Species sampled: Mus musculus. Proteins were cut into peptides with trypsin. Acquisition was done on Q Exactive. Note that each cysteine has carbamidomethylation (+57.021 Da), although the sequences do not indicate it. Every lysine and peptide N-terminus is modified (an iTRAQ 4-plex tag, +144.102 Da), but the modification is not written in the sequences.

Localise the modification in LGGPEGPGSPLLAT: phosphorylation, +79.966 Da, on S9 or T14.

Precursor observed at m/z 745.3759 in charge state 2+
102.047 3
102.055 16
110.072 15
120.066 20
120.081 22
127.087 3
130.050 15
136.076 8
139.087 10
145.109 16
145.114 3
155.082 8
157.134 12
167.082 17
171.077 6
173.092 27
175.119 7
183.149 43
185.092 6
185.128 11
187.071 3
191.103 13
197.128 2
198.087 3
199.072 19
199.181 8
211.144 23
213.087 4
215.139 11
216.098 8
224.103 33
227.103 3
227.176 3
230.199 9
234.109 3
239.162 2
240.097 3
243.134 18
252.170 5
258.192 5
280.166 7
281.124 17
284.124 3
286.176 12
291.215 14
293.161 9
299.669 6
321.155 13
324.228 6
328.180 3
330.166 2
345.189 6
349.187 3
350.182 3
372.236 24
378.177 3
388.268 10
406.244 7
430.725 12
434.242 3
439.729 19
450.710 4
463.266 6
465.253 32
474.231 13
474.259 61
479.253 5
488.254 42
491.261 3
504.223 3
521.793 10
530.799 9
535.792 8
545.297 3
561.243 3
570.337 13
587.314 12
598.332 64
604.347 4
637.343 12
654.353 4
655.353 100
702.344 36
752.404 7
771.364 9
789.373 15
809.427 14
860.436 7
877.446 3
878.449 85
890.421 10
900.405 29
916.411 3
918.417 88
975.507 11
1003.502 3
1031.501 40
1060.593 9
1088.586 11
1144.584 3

y_1 at 120.066 and y_2 at 191.103 will fit S9 but will not fit T14. The site is S9, that is, LGGPEGPGS[Phospho]PLLAT.

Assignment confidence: 99%
Fragment annotation:
120.066 → y_1
191.103 → y_2
258.192 → b_1
372.236 → b_3
598.332 → b_5
655.353 → b_6
752.404 → b_7
809.427 → b_8
102.055 → y_1-H2O
173.092 → y_2-H2O
286.176 → y_3-H2O
637.343 → b_6-H2O
878.449 → b_9-H3PO4
975.507 → b_10-H3PO4
1088.586 → b_11-H3PO4
230.199 → a_1
570.337 → a_5
284.124 → internal-GPE
324.228 → internal-PLL
145.109 → cleaved tag